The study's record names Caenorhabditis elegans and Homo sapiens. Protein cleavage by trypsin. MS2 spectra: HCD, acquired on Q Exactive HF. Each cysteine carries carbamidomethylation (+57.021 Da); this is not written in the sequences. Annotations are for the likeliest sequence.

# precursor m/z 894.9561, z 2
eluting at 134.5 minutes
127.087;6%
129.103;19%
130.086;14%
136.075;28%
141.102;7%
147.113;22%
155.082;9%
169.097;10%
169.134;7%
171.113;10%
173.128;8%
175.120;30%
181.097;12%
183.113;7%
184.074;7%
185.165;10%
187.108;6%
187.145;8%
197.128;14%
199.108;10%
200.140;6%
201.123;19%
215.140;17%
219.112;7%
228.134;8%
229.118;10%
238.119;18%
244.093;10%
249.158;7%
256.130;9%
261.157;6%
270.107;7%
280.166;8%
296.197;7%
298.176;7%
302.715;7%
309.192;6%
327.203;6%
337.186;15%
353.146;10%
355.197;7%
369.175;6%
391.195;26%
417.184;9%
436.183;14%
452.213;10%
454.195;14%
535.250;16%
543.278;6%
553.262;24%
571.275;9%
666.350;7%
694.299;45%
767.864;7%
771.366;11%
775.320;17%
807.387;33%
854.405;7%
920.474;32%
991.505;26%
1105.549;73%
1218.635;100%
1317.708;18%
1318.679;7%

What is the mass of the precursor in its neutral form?
1787.898 Da, the result of (m/z minus 1.00728) times 2.

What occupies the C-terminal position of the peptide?
R (arginine).

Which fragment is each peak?
175.120 y1 +R; 391.195 y3 +SE; 694.299 y6 +STD; 807.387 y7 +I; 920.474 y8 +L; 991.505 y9 +A; 1105.549 y10 +N; 1218.635 y11 +I; 1317.708 y12 +V; 571.275 b6; 353.146 b4-H2O; 454.195 b5-H2O; 553.262 b6-H2O; 666.350 b7-H2O; 543.278 a6; 127.087 int GP-CO; 155.082 int GP; 171.113 int PT-CO; 173.128 int TV-CO; 181.097 int PT-H2O; 183.113 int TV-H2O; 199.108 int PT; 200.140 int IN-CO; 201.123 int TV; 228.134 int IN; 238.119 int GPT-H2O; 256.130 int GPT; 280.166 int PTV-H2O; 298.176 int PTV; 327.203 int VIN; 355.197 int GPTV

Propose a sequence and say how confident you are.
TDGPTVINALISTDSER
Estimated confidence: 99%
Next best: none